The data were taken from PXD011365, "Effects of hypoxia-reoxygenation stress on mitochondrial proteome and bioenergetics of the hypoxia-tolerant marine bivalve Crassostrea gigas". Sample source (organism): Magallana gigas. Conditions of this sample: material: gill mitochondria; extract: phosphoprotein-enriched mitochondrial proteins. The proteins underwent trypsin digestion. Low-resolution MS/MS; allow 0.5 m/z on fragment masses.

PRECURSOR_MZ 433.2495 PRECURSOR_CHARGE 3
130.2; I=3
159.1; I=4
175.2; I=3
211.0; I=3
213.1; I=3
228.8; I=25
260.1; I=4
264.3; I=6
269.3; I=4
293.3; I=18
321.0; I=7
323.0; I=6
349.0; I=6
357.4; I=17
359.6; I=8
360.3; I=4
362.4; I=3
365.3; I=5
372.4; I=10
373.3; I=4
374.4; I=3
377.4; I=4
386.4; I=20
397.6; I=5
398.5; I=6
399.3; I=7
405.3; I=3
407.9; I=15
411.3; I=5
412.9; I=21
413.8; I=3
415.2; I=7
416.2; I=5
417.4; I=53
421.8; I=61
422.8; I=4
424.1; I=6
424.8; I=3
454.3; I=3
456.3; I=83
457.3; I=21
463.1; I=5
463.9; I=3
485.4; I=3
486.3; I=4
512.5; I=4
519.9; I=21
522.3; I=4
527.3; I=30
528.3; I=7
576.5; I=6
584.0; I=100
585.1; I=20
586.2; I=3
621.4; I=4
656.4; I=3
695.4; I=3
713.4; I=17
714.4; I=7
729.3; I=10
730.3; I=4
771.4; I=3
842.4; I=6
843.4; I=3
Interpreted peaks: 159.1 (imm. W), 228.8 (y4 2+), 260.1 (b2), 264.3 (y5 2+), 293.3 (b5 2+), 357.4 (y6 2+), 386.4 (b6 2+), 412.9 (b7-H2O 2+), 421.8 (b7 2+), 456.3 (y4), 457.3 (y4 M+1), 519.9 (y9 2+), 527.3 (y5), 528.3 (y5 M+1), 584.0 (y10 2+), 713.4 (y6), 714.4 (y6 M+1), 771.4 (b6), 842.4 (b7), 843.4 (b7 M+1)
First choice: MKIPDWAPIVK
Certainty: 99%
Calculated monoisotopic mass: 1296.7264 Da | Matched intensity: 63%